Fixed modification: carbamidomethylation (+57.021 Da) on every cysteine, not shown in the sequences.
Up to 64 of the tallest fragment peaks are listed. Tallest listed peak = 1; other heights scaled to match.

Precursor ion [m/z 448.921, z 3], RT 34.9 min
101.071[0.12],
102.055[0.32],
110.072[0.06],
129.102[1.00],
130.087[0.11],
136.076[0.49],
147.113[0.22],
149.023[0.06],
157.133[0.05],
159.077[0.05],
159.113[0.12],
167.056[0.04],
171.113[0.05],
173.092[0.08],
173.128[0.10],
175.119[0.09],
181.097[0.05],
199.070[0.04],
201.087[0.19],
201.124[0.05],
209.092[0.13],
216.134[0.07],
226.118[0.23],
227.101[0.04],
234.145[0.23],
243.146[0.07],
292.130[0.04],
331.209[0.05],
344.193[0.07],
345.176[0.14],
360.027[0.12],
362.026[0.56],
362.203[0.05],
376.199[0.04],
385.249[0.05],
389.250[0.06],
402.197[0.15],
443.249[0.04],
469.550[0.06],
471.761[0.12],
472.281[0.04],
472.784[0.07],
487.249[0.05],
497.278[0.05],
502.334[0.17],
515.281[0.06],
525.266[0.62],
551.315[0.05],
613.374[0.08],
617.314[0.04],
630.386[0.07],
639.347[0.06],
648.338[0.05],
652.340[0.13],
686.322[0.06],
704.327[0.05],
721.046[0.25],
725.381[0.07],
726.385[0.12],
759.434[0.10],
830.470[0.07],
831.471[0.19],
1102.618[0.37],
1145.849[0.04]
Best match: DKSAIAEQLNKK
Confidence: confident, 99%
Cleavages seen: 8 of 11
Precursor neutral mass: 1343.741 Da
Order taken from the database: D1-K2, S3-A4, N10-K11
Peak assignments:
- 129.102: y1-H2O
- 102.055: imm E
- 226.118: b2-H2O
- 147.113: y1
- 502.334: y4
- 402.197: b4
- 101.071: imm Q
- 130.087: y1-NH3
- 759.434: y6
- 630.386: y5
- 830.470: y7
- 216.134: a2
- 515.281: b5
- 389.250: y3
- 551.315: y10++
- 227.101: b2-NH3
- 443.249: precursor-NH3+++
- 472.281: y8++
Apparently also in the isolation window: SKAEAESLYQSK (3+), giving y2 234.145, y3 362.203, b5 487.249, y4 525.266, y6 725.381

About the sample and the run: The sample is from Drosophila melanogaster. Sample conditions: strain: w1118; material: sperm from seminal vesicles; time: 7 days old; medium: cornmeal medium. The digestion used trypsin. Run on Q Exactive.